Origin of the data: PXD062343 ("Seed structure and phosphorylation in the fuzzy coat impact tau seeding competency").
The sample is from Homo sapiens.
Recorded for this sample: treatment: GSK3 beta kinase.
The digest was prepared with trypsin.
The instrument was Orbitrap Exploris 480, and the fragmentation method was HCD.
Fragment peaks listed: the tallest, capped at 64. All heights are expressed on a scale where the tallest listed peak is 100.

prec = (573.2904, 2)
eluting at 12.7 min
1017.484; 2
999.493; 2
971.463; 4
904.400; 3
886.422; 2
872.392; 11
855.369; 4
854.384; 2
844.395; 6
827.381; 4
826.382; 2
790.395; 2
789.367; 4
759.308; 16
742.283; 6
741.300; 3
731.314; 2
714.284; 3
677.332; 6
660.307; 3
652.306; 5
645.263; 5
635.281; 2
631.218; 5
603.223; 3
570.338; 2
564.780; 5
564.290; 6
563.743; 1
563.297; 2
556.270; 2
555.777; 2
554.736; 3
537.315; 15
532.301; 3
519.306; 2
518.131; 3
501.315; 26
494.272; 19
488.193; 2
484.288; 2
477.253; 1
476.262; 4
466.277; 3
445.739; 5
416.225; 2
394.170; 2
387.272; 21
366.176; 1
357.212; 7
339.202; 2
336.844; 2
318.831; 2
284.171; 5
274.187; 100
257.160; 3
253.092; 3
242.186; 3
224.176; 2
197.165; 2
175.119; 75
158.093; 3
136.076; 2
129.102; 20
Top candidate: KLDHC(triox)NIVR
Reliability: 90%
Modifications: trioxidation on C5
Formula: C46H80N16O16S
Theoretical neutral mass: 1144.5659 Da
Intensity explained: 77%
Bond coverage: 8 of 8
Observed mass: 1144.566 Da
Peaks accounted for: 158.093 = y(1)-NH3, 175.119 = y(1), 224.176 = b(2)-H2O, 242.186 = b(2), 253.092 = internal-DH, 257.160 = y(2)-NH3, 274.187 = y(2), 339.202 = b(3)-H2O, 357.212 = b(3), 366.176 = internal-LDH, 387.272 = y(3), 466.277 = a(4), 476.262 = b(4)-H2O, 484.288 = y(4)-NH3, 494.272 = b(4), 501.315 = y(4), 518.131 = internal-DHC(triox)N, 564.290 = p-H2O²⁺, 564.780 = p-NH3²⁺, 635.281 = y(5)-NH3, 645.263 = b(5), 652.306 = y(5), 731.314 = a(6), 741.300 = b(6)-H2O, 742.283 = b(6)-NH3, 759.308 = b(6), 789.367 = y(6), 844.395 = a(7), 854.384 = b(7)-H2O, 855.369 = b(7)-NH3, 872.392 = b(7), 904.400 = y(7), 971.463 = b(8), 1017.484 = y(8)